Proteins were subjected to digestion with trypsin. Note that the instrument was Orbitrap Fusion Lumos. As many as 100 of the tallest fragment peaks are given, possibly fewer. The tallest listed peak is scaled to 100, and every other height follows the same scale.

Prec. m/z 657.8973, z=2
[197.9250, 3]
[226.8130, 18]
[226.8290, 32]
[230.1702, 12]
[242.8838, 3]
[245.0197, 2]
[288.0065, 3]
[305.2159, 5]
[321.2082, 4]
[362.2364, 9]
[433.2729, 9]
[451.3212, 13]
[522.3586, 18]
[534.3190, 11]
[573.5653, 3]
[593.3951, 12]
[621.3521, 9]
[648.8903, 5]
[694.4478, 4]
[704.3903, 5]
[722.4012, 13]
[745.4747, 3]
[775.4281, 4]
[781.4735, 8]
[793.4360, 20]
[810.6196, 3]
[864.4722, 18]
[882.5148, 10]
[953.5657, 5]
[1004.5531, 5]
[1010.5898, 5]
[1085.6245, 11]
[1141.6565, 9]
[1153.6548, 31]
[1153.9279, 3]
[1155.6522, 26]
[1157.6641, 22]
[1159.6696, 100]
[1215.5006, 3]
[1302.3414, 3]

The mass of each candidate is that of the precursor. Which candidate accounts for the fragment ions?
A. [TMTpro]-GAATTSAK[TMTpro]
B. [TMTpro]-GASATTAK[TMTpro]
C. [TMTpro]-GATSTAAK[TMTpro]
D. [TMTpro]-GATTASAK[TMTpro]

C; [TMTpro]-GATSTAAK[TMTpro]. Matched fragment ions of the b and y series: 8 for A, 8 for B, 14 for C and 10 for D.

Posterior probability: 99%
Assignments: 793.44 (b6); 522.36 (y2); 864.47 (b7); 722.40 (b5); 451.32 (y1); 593.40 (y3); 534.32 (b3); 882.51 (y6); 433.27 (b2); 621.35 (b4); 362.24 (b1); 781.47 (y5); 704.39 (b5-18); 305.22 (tag ion); 648.89 (prec-18^2); 953.57 (y7); 775.43 (b6-18); 694.45 (y4)